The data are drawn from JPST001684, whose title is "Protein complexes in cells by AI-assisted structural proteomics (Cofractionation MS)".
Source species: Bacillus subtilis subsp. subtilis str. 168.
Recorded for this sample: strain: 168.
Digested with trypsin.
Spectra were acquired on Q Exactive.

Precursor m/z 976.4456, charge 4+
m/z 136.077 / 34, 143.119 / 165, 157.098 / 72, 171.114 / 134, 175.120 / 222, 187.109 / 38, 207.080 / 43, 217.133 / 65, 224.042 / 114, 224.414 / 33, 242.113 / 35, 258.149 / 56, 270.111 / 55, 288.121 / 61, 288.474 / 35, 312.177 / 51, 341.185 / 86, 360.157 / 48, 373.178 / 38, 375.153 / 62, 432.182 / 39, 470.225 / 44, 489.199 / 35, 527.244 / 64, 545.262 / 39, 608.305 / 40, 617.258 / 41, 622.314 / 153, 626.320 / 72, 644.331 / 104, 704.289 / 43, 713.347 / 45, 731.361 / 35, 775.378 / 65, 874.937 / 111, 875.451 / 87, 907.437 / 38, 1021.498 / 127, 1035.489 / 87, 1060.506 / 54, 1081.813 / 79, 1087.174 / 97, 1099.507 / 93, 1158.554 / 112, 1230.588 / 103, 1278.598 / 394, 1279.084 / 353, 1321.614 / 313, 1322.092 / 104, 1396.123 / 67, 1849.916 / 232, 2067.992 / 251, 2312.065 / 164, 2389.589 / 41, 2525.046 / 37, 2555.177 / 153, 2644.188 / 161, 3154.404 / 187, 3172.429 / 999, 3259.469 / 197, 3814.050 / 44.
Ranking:
1. GLSTADVSPNGIM(ox)SPFDESMTSLNLYHNGIDFYHR with an M+1 precursor (80%)
2. GLSTADVSPNGIM(ox)SPFDESMTSLNLYHDGIDFYHR (10%)
More than one sequence is compatible with the scan.
Assigned peaks for the first candidate:
m/z 136.077 / 34 immonium Y, 143.119 / 165 a2, 157.098 / 72 ?, 171.114 / 134 b2, 175.120 / 222 y1, 187.109 / 38 internal VS, 207.080 / 43 ?, 217.133 / 65 ?, 224.042 / 114 ?, 224.414 / 33 ?, 242.113 / 35 ?, 258.149 / 56 b3, 270.111 / 55 internal TAD-H2O, 288.121 / 61 internal TAD, 288.474 / 35 ?, 312.177 / 51 y2, 341.185 / 86 b4-H2O, 360.157 / 48 internal PFD, 373.178 / 38 ?, 375.153 / 62 internal STAD, 432.182 / 39 ?, 470.225 / 44 ?, 489.199 / 35 internal PFDE, 527.244 / 64 b6-H2O, 545.262 / 39 b6, 608.305 / 40 ?, 617.258 / 41 ?, 622.314 / 153 y4, 626.320 / 72 b7-H2O, 644.331 / 104 b7, 704.289 / 43 ?, 713.347 / 45 b8-H2O, 731.361 / 35 b8, 775.378 / 65 ?, 874.937 / 111 y14^2, 875.451 / 87 ?, 907.437 / 38 y7, 1021.498 / 127 y8, 1035.489 / 87 ?, 1060.506 / 54 ?, 1081.813 / 79 ?, 1087.174 / 97 ?, 1099.507 / 93 ?, 1158.554 / 112 y9, 1230.588 / 103 ?, 1278.598 / 394 y21^2, 1279.084 / 353 ?, 1321.614 / 313 y10, 1322.092 / 104 y22^2, 1396.123 / 67 ?, 1849.916 / 232 y15, 2067.992 / 251 y17, 2312.065 / 164 y19, 2389.589 / 41 ?, 2525.046 / 37 ?, 2555.177 / 153 ?, 2644.188 / 161 ?, 3154.404 / 187 y27-NH3, 3172.429 / 999 ?, 3259.469 / 197 ?, 3814.050 / 44 ?.